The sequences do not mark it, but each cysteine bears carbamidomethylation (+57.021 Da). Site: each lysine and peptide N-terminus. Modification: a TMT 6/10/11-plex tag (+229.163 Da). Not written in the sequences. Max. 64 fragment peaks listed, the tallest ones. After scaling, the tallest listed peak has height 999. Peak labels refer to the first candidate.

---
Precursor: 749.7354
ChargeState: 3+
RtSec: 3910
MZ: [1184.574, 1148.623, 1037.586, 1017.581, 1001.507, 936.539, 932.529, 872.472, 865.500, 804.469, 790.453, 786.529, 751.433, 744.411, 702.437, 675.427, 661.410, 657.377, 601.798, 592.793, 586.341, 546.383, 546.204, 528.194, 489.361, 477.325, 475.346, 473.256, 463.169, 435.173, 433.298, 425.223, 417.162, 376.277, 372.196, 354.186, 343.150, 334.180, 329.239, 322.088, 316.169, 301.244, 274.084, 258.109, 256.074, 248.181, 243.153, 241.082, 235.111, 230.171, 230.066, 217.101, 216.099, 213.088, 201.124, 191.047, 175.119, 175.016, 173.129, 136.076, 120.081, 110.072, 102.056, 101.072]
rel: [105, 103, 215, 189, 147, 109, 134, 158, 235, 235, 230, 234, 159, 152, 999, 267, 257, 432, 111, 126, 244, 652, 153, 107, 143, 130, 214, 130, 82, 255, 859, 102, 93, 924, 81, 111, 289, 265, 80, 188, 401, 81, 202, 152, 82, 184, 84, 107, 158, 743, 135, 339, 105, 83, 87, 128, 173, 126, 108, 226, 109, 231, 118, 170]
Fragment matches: imm Q (101.07); imm E (102.06); cleaved tag (230.17); y1 (376.28); y2 (433.30); b2 (473.26); y3 (546.38); b3 (586.34); b4 (657.38); y4 (675.43); b5 (744.41); y5 (804.47); b6 (872.47); y6 (932.53); b7 (1001.51); b9-18 (1184.57)
Possible peptides: {"DQLASQENSLQEELGK": 0.99}
PTMs: only the fixed ones
Intensity explained: 39%
Bond coverage: 12 of 15
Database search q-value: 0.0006
Source protein: CAP-Gly domain containing linker protein 1 (CLIP1, I3K6E2)
Position in protein: 540-555
Taxon: Oreochromis niloticus
Neutral mass: 2246.184 Da
Order not fixed by the main ion series: D1-Q2, N8-L10

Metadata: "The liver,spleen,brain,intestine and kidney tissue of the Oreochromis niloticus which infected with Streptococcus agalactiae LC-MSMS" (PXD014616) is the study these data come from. This one is from Oreochromis niloticus niloticus. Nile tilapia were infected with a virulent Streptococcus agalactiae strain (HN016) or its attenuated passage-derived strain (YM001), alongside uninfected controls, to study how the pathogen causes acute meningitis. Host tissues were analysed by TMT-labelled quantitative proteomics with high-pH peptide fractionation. Sample details: fraction: 5. The protease here was trypsin. Acquired on Q Exactive with HCD.